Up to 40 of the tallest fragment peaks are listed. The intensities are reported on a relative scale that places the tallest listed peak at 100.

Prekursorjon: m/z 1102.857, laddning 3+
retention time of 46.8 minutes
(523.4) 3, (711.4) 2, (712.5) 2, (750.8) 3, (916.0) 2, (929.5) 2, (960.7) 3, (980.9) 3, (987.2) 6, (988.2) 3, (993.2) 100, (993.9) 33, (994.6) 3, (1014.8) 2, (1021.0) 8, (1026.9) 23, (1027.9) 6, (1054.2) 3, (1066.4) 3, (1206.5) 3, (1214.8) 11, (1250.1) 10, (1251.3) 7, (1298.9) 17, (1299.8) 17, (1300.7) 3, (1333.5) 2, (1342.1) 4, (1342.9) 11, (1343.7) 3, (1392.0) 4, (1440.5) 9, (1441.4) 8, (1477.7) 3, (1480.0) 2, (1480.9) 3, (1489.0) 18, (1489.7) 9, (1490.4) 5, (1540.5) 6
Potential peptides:
- TQTPPVSPAPQPTEERLPSSPVY(ph)EDAASFK	toss-up, 55%
- TQTPPVSPAPQPTEERLPSS(ph)PVYEDAASFK	long shot, 25%
- TQTPPVSPAPQPTEERLPS(ph)SPVYEDAASFK	long shot, 5%
- TQTPPVSPAPQPTEERLPSSPVYEDAAS(ph)FK	long shot, 5%
From protein: Src substrate cortactin (CTTN, Q14247) | Residues: 399-428 | Precursor neutral mass: 3305.549 Da
Marked peaks (best match):
(523.4) 3 "y5", (711.4) 2 "b7", (712.5) 2 "unassigned", (750.8) 3 "unassigned", (916.0) 2 "unassigned", (929.5) 2 "y16-18^2", (960.7) 3 "y26^3", (980.9) 3 "unassigned", (987.2) 6 "unassigned", (988.2) 3 "unassigned", (993.2) 100 "y27^3", (993.9) 33 "y17-18^2", (994.6) 3 "unassigned", (1014.8) 2 "unassigned", (1021.0) 8 "y28-17^3 or y28-18^3", (1026.9) 23 "y28^3", (1027.9) 6 "unassigned", (1054.2) 3 "unassigned", (1066.4) 3 "unassigned", (1206.5) 3 "y10", (1214.8) 11 "y21^2", (1250.1) 10 "y22^2", (1251.3) 7 "unassigned", (1298.9) 17 "y23^2", (1299.8) 17 "unassigned", (1300.7) 3 "unassigned", (1333.5) 2 "unassigned", (1342.1) 4 "y24^2", (1342.9) 11 "unassigned", (1343.7) 3 "unassigned", (1392.0) 4 "unassigned", (1440.5) 9 "y26^2", (1441.4) 8 "unassigned", (1477.7) 3 "y13", (1480.0) 2 "unassigned", (1480.9) 3 "unassigned", (1489.0) 18 "y27^2", (1489.7) 9 "unassigned", (1490.4) 5 "unassigned", (1540.5) 6 "unassigned"

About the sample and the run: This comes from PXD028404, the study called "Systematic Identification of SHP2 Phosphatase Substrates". Species of origin: Homo sapiens. The study identifies direct substrates of the tyrosine phosphatase SHP2 (PTPN11) by combining three phosphoproteomic experiments in SHP2-knockout HEK293 cells re-expressing wild-type or substrate-trapping (C459S/D425A) SHP2 after EGF stimulation. The experiments are pull-down of the trapping mutant complex, global phosphotyrosine profiling, and an in vitro dephosphorylation assay of vanadate-released trapped substrates. DOK1 pull-downs were used for validation. Conditions of this sample: strain: HEK293 SHP2 knockout; material: cells; genotype: wild-type SHP2; treatment: EGF; extract: global, PT66 phosphotyrosine antibody and PolyMAC enrichment. enzyme=trypsin. MS/MS on LTQ Orbitrap Velos, fragmentation by CID. Low-resolution MS/MS; allow 0.5 m/z on fragment masses.